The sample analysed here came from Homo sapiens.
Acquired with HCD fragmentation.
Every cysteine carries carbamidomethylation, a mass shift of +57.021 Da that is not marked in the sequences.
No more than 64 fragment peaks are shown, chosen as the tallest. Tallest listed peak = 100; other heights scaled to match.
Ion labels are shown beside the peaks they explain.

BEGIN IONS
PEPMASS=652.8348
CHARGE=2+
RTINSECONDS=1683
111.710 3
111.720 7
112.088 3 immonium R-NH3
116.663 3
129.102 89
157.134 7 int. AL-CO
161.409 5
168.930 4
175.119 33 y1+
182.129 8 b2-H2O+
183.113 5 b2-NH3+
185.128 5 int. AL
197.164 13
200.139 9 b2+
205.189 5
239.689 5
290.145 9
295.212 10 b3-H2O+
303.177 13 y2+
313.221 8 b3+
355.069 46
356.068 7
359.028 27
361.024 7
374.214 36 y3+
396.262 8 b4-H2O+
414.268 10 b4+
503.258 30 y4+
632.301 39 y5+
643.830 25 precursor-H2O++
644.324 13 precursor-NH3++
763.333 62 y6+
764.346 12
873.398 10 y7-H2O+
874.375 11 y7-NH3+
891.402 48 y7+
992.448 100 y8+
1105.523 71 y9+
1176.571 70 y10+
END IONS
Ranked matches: {"KALTQMEEAQR": "99%"}
PTMs: none
Error: -0.3 ppm
Source protein: Outer kinetochore KNL1 complex subunit ZWINT (ZWINT, O95229)
Taxon: Homo sapiens
Precursor neutral mass: 1303.655 Da
Order not shown by the fragments: none